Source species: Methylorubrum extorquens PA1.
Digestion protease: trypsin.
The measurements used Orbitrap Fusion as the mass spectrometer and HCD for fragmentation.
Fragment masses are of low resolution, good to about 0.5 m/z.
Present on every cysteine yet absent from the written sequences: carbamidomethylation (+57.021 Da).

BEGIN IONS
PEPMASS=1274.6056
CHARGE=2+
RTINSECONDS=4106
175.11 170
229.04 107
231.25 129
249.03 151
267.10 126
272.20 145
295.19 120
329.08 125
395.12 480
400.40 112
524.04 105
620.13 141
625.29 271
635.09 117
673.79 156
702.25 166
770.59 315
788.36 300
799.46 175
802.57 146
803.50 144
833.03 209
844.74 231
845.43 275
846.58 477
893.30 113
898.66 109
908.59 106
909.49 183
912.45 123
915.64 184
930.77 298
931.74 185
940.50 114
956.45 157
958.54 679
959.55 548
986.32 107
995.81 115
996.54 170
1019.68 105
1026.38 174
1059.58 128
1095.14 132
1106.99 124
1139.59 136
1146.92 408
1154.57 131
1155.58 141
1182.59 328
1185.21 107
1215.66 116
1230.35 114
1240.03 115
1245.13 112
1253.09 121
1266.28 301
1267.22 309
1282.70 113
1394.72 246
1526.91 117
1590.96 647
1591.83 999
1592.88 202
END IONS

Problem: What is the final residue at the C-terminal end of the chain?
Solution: It is arginine (R).

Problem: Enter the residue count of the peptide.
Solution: The peptide has 22 residues.

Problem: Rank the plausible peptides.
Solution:
#1 AWHETYGLPVLVTNCSNNYGPR, 99%

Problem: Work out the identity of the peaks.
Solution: 175.11 = y1, 272.20 = y2, 395.12 = b3, 625.29 = b5, 788.36 = b6, 845.43 = b7, 940.50 = b8-H2O, 958.54 = b8, 1154.57 = b10, 1182.59 = y10, 1230.35 = y21-H2O++, 1394.72 = y12, 1590.96 = y14

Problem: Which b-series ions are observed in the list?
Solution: b3, b5, b6, b7, b8 and b10.

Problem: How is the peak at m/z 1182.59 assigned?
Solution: m/z 1182.59 corresponds to y10, i.e. the last 10 residues (TNCSNNYGPR), charge 1+.